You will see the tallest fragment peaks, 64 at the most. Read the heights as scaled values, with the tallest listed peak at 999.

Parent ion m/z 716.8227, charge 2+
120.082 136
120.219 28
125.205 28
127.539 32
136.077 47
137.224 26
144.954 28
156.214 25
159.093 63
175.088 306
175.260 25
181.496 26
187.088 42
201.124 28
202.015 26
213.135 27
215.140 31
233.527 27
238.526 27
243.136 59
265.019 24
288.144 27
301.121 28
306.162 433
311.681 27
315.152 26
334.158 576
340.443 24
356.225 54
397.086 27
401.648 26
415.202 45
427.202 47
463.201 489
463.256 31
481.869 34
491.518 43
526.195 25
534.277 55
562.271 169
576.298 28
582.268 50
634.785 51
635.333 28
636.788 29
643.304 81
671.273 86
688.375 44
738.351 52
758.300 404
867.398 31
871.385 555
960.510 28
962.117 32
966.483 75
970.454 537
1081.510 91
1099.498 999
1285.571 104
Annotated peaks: y6 671.273, y7 758.300, y8 871.385, y9 970.454, y10 1099.498, y11 1285.571, b2 334.158, b3 463.201, b4 562.271, a2 306.162, a4 534.277, IS internal 201.124, WEV internal 415.202, F immonium 120.082, W immonium 159.093
Proposed peptides: {"FWEVISDEHGVD": "99%"}
PTMs: none
Chemical formula: C65H89N15O22
Calculated monoisotopic mass: 1431.6307 Da
Bonds covered: 6 of 11
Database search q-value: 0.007
Protein match: Tubulin beta chain (Btub, D9YM19)
Order not fixed by the main ion series: D7-D12

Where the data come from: Sample origin: Diplonema papillatum. Nitrogen cavitation lysis, sucrose gradient separation of cytosol and mitochondria; urea lysis, reduction, alkylation, trypsin digestion, C18 microtip cleanup; nanoLC C18 2 h gradient, Orbitrap Elite DDA Top15 HCD, label-free. The peptides result from digestion with trypsin. Measured on LTQ Orbitrap Elite. Multiply charged fragments may be listed at their singly charged m/z, since the data were charge-deconvoluted.